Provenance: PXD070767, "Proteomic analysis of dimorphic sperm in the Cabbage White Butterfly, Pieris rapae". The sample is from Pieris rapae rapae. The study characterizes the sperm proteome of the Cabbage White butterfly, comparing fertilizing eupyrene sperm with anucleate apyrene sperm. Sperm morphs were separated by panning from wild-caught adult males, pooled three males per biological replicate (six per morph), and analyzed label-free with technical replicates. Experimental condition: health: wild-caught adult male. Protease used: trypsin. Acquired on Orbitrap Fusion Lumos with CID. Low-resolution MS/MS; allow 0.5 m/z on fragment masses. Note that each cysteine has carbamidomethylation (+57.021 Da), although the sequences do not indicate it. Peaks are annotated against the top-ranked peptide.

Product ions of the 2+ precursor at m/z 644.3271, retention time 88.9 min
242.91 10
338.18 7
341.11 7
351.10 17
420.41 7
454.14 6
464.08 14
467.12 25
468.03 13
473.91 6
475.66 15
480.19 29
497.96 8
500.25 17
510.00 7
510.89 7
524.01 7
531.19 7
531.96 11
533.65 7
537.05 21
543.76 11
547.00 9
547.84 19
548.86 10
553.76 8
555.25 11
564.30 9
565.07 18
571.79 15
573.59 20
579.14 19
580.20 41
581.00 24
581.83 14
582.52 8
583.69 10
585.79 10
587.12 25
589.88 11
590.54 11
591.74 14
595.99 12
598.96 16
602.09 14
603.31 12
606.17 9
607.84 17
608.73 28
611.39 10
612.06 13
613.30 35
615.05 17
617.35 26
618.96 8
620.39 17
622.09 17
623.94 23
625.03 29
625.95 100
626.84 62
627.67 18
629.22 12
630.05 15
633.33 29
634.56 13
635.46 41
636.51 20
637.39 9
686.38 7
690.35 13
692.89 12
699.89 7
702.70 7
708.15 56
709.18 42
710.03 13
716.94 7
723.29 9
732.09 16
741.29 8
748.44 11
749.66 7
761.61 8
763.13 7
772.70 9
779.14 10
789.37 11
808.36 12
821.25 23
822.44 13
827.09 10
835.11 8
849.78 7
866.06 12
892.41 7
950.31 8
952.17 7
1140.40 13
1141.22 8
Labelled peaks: 338.18 [b3+]; 351.10 [y3+]; 467.12 [b4+]; 475.66 [y8++]; 480.19 [y4+]; 579.14 [y5+]; 580.20 [b5+]; 635.46 [prec-H2O++]; 708.15 [y6+]; 808.36 [b7+]; 821.25 [y7+]; 822.44 [y7+ 13C]; 950.31 [y8+]
First choice: [Gln->pyro-Glu]-QLLEIEVEGM[Oxidation]K
Conf.: 0.99
Close rivals: none in contention
Modifications: cyclisation to pyroglutamate on the N-terminus and oxidation on M10; Chemical formula: C56H94N12O20S; Theoretical neutral mass: 1286.6428 Da; Error: -2.5 ppm; Explained intensity: 20%; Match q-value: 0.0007; Measured neutral mass: 1286.640 Da